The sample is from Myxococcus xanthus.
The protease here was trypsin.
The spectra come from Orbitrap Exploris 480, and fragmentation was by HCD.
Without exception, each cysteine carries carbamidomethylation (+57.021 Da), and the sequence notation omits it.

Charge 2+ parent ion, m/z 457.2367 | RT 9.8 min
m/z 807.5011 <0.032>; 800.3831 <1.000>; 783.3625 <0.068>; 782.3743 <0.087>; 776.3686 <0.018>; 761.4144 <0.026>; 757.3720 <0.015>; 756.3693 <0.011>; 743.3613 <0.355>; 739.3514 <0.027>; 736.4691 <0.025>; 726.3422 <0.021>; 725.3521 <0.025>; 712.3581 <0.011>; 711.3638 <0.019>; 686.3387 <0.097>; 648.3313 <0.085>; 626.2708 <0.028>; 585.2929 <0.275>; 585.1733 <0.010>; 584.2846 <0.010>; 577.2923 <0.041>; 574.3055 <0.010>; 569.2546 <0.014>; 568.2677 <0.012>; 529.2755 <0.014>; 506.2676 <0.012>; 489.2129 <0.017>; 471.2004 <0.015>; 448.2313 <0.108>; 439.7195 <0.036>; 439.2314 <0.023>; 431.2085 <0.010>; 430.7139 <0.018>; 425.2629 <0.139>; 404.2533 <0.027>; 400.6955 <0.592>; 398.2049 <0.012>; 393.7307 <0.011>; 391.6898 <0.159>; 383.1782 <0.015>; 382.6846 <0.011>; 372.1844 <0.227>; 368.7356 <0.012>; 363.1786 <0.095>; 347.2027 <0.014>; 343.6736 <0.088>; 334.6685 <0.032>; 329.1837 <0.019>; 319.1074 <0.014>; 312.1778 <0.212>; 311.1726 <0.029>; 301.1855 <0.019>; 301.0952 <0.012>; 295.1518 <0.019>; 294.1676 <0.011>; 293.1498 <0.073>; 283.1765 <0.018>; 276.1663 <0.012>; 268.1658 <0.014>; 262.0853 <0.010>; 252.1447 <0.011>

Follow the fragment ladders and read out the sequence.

Charge 2+ and m/z 457.2367 put the neutral mass of the precursor at 912.459 Da.

Stepping through the y ions from the C-terminus, beginning from water plus a proton (19.018):
y2 312.1778: +293.1600 = a gap, perhaps H + R
y3 425.2629: +113.0851 = L/I
y4 585.2929: +160.0300 = C(+57.02)
y5 686.3387: +101.0458 = T
y6 743.3613: +57.0226 = G
y7 800.3831: +57.0218 = G
Remaining mass between the last y ion and MH+: 113.08 = L/I

b ladder from the N-terminus, baseline proton = 1.007:
b(n) 329.1837: +328.1764 = residues left unassigned
b(n) 489.2129: +160.0292 = C(+57.02)
b(n) 739.3514: +250.1385 = a gap, perhaps H + L/I
(MH+ - H2O) less the final b ion: 156.10 = R

The complement of y 312.1778 lies 137.06 from b 739.3514: H

The match is the peptide LGGTCLHR. Its calculated mass is 912.460 Da. These steps cannot tell L from I.

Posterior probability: 99%
Peak annotations: y7 at 800.3831 | y7^2+ at 400.6955 | y6 at 743.3613 | y4 at 585.2929 | y6^2+ at 372.1844 | y2 at 312.1778 | y7-H2O^2+ at 391.6898 | y3 at 425.2629 | p-H2O^2+ at 448.2313 | y5 at 686.3387 | y6-H2O^2+ at 363.1786 | y5^2+ at 343.6736 | y7-H2O at 782.3743 | y4^2+ at 293.1498 | y7-NH3 at 783.3625 | y5-H2O^2+ at 334.6685 | b4-H2O at 311.1726 | b7 at 739.3514 | y6-H2O at 725.3521 | y6-NH3 at 726.3422 | a7 at 711.3638 | b4 at 329.1837 | y2-NH3 at 295.1518 | a4 at 301.1855 | b5 at 489.2129 | b5-H2O at 471.2004 | int. GTC at 319.1074 | int. GTC-H2O at 301.0952 | y4-NH3 at 568.2677 | y2-H2O at 294.1676 | int. TC at 262.0853 | b6-H2O at 584.2846